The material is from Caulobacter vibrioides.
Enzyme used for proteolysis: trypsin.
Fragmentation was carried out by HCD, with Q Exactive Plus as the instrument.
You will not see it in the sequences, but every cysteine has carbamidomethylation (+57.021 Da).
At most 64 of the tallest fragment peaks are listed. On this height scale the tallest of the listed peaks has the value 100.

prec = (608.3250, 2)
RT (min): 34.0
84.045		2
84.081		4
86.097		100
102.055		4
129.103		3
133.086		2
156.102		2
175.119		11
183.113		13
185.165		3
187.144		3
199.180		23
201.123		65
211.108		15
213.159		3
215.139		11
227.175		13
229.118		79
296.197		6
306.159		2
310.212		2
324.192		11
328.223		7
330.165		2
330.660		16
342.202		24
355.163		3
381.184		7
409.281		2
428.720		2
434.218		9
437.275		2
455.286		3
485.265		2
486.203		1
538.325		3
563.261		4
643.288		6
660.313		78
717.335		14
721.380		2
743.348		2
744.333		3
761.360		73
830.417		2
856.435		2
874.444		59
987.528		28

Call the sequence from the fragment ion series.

The precursor m/z of 608.3250 at charge 2+ translates to a neutral mass of 1214.635 Da.

In the y series, reading runs from the C-terminus and begins at water plus a proton (19.018):
y1 175.119: +156.101 = R
y2 306.159: +131.040 = M
y3 434.218: +128.059 = Q
y4 563.261: +129.043 = E
y5 660.313: +97.052 = P
y6 761.360: +101.047 = T
y7 874.444: +113.084 = L/I
y8 987.528: +113.084 = L/I
End of the y ladder to MH+: 228.11 = perhaps D + L/I, or E + V (order unknown)

b series (read from the N-terminus; start 1.007, a proton):
b2 229.118: +228.111 = perhaps D + L/I, or E + V, or M + P (order unknown)
b3 342.202: +113.084 = L/I
b4 455.286: +113.084 = L/I

From these steps alone: <gap 228.111>LLTPEQMR. L is written for L/I.

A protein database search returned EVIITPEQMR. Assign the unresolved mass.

The gap of 228.111 is EV, calculated 228.111.
The peptide's calculated mass is 1214.633 Da.

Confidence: 99%
Interpreted peaks: 175.119 y1 | 306.159 y2 | 434.218 y3 | 563.261 y4 | 660.313 y5 | 330.660 y5^2+ | 761.360 y6 | 381.184 y6^2+ | 874.444 y7 | 987.528 y8 | 229.118 b2 | 342.202 b3 | 455.286 b4 | 643.288 y5-NH3 | 743.348 y6-H2O | 744.333 y6-NH3 | 856.435 y7-H2O | 428.720 y7-H2O^2+ | 485.265 y8-H2O^2+ | 211.108 b2-H2O | 324.192 b3-H2O | 437.275 b4-H2O | 538.325 b5-H2O | 102.055 a1 | 201.123 a2 | 185.165 internal VI-CO | 187.144 internal IT-CO | 199.180 internal II-CO | 213.159 internal VI | 215.139 internal IT | 227.175 internal II | 310.212 internal IIT-H2O | 328.223 internal IIT | 355.163 internal PEQ | 486.203 internal PEQM | 84.045 immonium E-H2O | 86.097 immonium L/I